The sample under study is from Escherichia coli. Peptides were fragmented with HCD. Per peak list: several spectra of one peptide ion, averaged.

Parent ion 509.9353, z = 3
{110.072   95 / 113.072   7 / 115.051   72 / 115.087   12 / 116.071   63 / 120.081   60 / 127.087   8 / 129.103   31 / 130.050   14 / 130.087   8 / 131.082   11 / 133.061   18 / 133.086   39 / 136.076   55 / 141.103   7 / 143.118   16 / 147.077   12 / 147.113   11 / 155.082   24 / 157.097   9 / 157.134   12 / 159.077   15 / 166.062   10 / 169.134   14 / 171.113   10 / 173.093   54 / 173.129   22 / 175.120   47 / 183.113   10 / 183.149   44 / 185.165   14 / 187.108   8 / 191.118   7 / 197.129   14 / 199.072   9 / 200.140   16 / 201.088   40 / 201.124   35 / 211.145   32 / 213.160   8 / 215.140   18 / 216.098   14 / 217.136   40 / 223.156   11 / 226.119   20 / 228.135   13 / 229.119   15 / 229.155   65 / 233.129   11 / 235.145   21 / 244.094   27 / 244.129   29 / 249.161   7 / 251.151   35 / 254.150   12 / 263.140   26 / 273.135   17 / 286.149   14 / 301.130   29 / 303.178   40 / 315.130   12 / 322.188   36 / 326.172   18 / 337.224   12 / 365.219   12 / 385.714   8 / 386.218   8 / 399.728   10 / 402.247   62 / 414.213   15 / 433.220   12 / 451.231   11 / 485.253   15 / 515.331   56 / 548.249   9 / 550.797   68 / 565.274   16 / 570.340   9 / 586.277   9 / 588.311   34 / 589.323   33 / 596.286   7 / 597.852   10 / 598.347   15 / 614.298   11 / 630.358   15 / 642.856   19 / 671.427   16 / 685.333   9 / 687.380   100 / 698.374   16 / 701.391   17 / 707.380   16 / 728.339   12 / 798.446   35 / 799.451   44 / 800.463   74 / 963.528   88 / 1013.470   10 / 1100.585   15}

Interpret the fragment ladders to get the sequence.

The precursor has m/z 509.9353 and charge 3+, which gives a neutral mass of 1526.784 Da.

The y ions, taken from the C-terminus, build up from water plus a proton (19.018):
y1 175.120: +156.102 = R
y2 303.178: +128.058 = Q
y3 402.247: +99.069 = V
y4 515.331: +113.084 = L/I
y5 630.358: +115.027 = D
y6 687.380: +57.022 = G
y7 800.463: +113.083 = L/I
y8 963.528: +163.065 = Y
y9 1100.585: +137.057 = H
Step from the last y ion to MH+: 427.21 = a gap, not read here

b series, N-terminal residue first, counted from a proton (1.007):
b(n) 115.051: +114.044 = possibly N, or G + G
b(n) 244.094: +129.043 = E
b(n) 315.130: +71.036 = A
b(n) 565.274: +250.144 = possibly H + L/I (order not shown)
b(n) 728.339: +163.065 = Y
b(n) 1013.470: +285.131 = possibly E + R, or V + W (order not shown)

Between the cleavages of b 315.130 and y 1100.585, by the precursor mass: 113.08 = L/I

Putting the steps together: <gap 114.044>EALHYLGDLVQR. This is not a full sequence. Read L as L or I.

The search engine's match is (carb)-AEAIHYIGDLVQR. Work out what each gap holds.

114.044 = (carb)-A (calculated 114.043)
Calculated mass 1526.784 Da; observed 1526.784 Da.

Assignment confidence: 99%
Explained peaks: 110.072: imm. H, 115.051: b1, 136.076: imm. Y, 175.120: y1, 216.098: a2, 244.094: b2, 286.149: y2-NH3, 303.178: y2, 315.130: b3, 322.188: AIH internal, 402.247: y3, 414.213: IHY internal, 451.231: EAIH internal, 485.253: AIHY internal, 515.331: y4, 550.797: y9^2, 565.274: b5, 630.358: y5, 642.856: y11^2, 687.380: y6, 698.374: y12-H2O^2, 707.380: y12^2, 728.339: b6, 800.463: y7, 963.528: y8, 1013.470: b9, 1100.585: y9